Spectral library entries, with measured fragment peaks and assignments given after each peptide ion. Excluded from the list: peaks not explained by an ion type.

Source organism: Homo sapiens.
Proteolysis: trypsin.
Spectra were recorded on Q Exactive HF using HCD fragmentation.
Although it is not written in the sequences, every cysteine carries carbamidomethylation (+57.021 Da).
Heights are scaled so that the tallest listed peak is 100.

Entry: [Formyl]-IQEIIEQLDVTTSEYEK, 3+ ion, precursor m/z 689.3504
142.086	14	b1
147.113	37	y1
242.153	22	a2
270.145	76	b2
371.188	28	a3
399.184	95	b3
439.223	36	y3
484.272	14	a4
512.276	54	b4
625.346	22	b5
655.292	35	y5
756.346	49	y6
857.395	100	y7
956.452	29	y8
1071.466	55	y9
Estimated confidence: 0.90